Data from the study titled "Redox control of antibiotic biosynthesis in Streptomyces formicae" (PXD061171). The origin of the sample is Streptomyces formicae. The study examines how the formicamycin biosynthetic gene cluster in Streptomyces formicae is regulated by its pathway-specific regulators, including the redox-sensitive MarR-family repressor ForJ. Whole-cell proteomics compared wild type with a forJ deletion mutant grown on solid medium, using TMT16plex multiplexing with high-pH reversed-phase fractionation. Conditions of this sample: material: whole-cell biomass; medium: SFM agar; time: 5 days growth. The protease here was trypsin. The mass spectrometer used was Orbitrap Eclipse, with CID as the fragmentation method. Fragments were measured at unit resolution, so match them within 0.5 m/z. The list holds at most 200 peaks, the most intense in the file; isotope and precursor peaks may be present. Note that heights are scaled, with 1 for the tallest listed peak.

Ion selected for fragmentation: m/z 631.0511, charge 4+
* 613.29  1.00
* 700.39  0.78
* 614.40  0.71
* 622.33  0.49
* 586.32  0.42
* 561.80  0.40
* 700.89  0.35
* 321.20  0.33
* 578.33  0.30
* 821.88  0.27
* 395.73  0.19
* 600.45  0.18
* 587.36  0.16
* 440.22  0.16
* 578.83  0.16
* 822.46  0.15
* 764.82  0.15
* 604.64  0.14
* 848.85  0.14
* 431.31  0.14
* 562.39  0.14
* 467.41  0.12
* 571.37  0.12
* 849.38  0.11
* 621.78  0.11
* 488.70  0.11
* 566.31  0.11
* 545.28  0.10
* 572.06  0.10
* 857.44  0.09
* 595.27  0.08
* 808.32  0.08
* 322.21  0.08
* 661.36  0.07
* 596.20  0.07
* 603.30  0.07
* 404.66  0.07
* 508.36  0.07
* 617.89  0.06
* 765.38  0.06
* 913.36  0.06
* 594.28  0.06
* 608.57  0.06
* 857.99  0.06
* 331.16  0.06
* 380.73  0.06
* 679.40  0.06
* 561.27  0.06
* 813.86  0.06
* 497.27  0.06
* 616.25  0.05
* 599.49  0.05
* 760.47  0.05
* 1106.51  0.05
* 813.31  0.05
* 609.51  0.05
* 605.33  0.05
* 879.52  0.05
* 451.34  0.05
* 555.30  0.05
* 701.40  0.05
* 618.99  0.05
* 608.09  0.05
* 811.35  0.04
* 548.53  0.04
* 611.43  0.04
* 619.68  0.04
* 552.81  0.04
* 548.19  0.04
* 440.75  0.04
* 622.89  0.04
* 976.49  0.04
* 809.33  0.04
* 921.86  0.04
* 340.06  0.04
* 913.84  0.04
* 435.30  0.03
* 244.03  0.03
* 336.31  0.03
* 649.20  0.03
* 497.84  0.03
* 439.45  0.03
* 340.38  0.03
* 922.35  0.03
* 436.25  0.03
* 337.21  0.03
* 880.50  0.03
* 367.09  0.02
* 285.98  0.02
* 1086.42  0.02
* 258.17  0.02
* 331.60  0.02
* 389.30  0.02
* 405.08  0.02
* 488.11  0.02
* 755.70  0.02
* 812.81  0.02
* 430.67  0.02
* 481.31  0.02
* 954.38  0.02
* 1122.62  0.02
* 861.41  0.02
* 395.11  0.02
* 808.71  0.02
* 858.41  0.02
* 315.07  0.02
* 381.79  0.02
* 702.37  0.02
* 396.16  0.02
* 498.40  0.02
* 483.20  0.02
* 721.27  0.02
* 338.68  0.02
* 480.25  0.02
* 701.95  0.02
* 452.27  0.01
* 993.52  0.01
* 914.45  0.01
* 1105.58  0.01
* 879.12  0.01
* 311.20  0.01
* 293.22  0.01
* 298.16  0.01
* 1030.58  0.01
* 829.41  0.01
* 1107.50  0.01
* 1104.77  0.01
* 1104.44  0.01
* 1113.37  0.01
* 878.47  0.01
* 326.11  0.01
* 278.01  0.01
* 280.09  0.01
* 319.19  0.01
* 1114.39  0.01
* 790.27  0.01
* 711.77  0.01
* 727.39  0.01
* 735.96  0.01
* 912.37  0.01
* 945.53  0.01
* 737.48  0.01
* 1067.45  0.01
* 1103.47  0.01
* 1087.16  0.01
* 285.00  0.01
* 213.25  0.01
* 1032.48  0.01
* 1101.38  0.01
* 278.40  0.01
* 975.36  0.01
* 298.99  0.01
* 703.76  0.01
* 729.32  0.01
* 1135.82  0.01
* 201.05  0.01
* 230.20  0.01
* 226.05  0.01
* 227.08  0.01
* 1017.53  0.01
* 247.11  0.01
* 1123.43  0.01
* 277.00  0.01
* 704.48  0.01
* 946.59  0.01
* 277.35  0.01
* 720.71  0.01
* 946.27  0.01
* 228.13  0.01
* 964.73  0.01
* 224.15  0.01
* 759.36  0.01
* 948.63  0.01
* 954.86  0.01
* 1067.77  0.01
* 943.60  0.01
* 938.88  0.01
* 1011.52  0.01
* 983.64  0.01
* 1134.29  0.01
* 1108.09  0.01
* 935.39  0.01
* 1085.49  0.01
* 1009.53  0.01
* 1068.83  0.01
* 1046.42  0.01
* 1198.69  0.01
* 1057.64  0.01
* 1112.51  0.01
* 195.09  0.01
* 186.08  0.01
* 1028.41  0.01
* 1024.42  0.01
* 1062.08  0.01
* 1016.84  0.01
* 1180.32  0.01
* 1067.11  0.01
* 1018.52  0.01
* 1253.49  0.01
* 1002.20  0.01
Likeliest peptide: [+304.2071]-SDATEANEPAEQAGAGGSEGGRR (0.99)
Chemical formula: C93[13C]7H162N32[15N]2O42; Calculated monoisotopic mass: 2520.1761 Da; Explained intensity: 24%; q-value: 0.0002; Stretches of unproven order: S1-A3, P9-A10, E11-R23
Explained peaks:
616.25 y13^2+
700.39 y15^2+
467.41 y15^3+
764.82 y16^2+
821.88 y17^2+
857.44 y18^2+
572.06 y18^3+
578.33 b3
679.40 b4
808.32 b5
879.52 b6
440.22 b6^2+
561.80 b8^2+
976.49 b7-NH3
848.85 y18-NH3^2+ or y18-H2O^2+
880.50 b6 M+1